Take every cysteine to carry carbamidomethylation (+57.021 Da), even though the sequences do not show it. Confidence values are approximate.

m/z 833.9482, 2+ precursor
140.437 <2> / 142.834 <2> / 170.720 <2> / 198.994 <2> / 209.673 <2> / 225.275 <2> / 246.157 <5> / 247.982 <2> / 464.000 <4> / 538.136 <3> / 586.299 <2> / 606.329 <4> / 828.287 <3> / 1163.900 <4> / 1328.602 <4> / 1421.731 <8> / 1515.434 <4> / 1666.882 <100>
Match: GAIVDLRDQIPQDAR
Certainty: 60%
Other possibilities: none
Matched peaks:
| m/z | ion |
|---|---|
| 246.157 | y2 |
| 586.299 | y5 |
| 606.329 | y10(2+) |
| 1421.731 | b13 |
| 1666.882 | precursor |

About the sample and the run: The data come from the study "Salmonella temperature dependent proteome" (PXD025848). Source organism: Salmonella enterica subsp. enterica serovar Typhimurium str. 14028S. Sample details: strain: 14028s (NCTC 12023); genotype: wild type; material: whole cell lysate; treatment: growth temperature 20 °C; medium: LB medium. For digestion, trypsin was used. Instrument: Q Exactive.